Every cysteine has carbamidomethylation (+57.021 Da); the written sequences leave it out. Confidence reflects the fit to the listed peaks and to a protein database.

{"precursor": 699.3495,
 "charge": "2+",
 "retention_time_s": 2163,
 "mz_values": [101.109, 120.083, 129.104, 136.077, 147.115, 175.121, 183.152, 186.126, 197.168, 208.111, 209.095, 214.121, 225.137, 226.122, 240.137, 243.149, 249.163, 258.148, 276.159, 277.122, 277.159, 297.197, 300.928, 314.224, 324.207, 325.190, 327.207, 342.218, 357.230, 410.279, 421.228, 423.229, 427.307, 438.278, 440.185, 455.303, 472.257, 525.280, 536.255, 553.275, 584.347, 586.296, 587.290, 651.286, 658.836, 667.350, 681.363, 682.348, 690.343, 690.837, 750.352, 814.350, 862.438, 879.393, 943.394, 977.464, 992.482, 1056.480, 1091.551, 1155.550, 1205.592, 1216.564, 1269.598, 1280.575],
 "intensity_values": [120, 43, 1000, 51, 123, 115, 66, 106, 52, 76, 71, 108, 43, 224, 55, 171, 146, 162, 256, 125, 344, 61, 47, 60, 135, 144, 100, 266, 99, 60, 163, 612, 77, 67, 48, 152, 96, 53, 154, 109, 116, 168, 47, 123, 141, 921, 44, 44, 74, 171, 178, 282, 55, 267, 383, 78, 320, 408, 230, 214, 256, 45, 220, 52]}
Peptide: KNVLEYDDVM[+15.9949]R - 99%
Mods: oxidation on M10 | Elemental formula: C59H96N16O21S | Bonds covered: 9 of 10 | Stretches of unproven order: V9-M10
Identified fragments: y1 175.121, y3 421.228, y4 536.255, y5 651.286, y6 814.350, y7 943.394, y8 1056.480, y9 1155.550, y10 1269.598, b2 243.149, b3 342.218, b4 455.303, b5 584.347, b7 862.438, b8 977.464, y3-CH4SO 357.230, y4-CH4SO 472.257, y5-CH4SO 587.290, y6-CH4SO 750.352, y7-CH4SO 879.393, y8-CH4SO 992.482, y9-CH4SO 1091.551, y10-CH4SO 1205.592, b2-H2O 225.137, b2-NH3 226.122, b3-H2O 324.207, b3-NH3 325.190, b4-NH3 438.278, a1 101.109, a3 314.224, a4 427.307, precursor-CH4SO^2 667.350, precursor-H2O^2 690.343, precursor-NH3^2 690.837, internal NVL 327.207, imm Y 136.077

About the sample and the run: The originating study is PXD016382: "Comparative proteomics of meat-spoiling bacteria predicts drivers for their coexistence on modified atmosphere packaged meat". Conditions of this sample: material: bacterial cells; medium: meat simulation medium; time: exponential growth phase. Protein cleavage by trypsin. How were the spectra acquired? On Q Exactive HF-X, using HCD.